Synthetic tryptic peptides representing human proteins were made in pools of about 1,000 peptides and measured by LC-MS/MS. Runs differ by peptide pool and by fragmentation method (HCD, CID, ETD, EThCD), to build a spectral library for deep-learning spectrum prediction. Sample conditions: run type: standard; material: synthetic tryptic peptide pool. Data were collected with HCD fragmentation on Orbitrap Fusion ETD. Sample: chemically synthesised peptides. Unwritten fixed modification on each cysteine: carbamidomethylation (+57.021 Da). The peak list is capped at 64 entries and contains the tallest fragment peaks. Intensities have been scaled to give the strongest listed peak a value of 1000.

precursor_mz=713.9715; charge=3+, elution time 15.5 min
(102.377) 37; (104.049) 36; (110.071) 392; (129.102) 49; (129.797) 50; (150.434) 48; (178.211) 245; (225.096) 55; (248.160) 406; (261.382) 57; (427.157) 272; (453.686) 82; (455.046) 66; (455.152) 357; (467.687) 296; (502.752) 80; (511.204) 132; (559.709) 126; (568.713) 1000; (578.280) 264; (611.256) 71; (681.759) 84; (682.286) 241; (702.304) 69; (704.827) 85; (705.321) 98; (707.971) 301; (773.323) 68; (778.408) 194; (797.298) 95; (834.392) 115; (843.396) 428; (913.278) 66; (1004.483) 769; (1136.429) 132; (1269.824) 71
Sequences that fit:
  DSDHPSSAHSDPESLGGTDTK: 90%
Monoisotopic mass: 2138.8988 Da; Precursor mass error: -2.9 ppm; Backbone bonds with an ion: 8 of 20; Specificity: one end was not made by the enzyme; Residues whose order the peaks leave open: D1-H4, P5-A8, P12-E13, S14-L15, G16-D19, T20-K21
What each peak is:
| m/z | ion |
|---|---|
| 248.160 | y2 |
| 578.280 | y6 |
| 778.408 | y8 |
| 1004.483 | y10 |
| 502.752 | y10++ |
| 843.396 | y17++ |
| 455.152 | b4 |
| 797.298 | b8 |
| 467.687 | b9++ |
| 511.204 | b10++ |
| 1136.429 | b11 |
| 568.713 | b11++ |
| 681.759 | b13++ |
| 129.102 | y1-H2O |
| 834.392 | y17-H2O++ |
| 559.709 | b11-H2O++ |
| 427.157 | a4 |
| 707.971 | parent-H2O+++ |
| 225.096 | int. HS |
| 110.071 | Imm-H |